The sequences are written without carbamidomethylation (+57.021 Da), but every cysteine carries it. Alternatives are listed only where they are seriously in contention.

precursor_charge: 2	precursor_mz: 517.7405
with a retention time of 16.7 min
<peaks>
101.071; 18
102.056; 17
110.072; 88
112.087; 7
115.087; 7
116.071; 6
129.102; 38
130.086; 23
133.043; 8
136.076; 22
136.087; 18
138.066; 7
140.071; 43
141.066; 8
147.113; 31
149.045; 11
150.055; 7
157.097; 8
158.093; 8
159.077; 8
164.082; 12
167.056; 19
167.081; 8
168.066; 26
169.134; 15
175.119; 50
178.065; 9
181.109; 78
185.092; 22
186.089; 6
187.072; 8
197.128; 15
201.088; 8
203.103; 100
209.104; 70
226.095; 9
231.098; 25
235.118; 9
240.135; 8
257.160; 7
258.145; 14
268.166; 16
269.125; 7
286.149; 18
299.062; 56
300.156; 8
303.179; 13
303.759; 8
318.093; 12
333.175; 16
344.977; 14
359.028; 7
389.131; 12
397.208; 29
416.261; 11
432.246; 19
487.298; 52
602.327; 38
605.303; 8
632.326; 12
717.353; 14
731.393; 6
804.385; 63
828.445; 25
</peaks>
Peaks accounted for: 175.12 -> y1, 303.18 -> y2, 416.26 -> y3, 487.30 -> y4, 602.33 -> y5, 717.35 -> y6, 804.39 -> y7, 231.10 -> b2, 158.09 -> y1-NH3, 286.15 -> y2-NH3, 203.10 -> a2, 300.16 -> DAL internal, 318.09 -> SDD internal, 389.13 -> SDDA internal, 101.07 -> Imm-Q, 102.06 -> Imm-E, 112.09 -> Imm-R-NH3
Hits: {"TESDDALQR": "firm, 99%"}
Formula: C40H67N13O19
Precursor error: -1.1 ppm
Cleavages seen: 7 of 8
From protein: Transmembrane protein 70 homolog, mitochondrial (Tmem70, Q95SS8)
Protein positions: 63-71
Species: Drosophila melanogaster

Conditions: The sample material stems from Drosophila melanogaster. Experimental condition: extract: affinity pull-down. Protease for the digest: trypsin. Instrument: Q Exactive, HCD.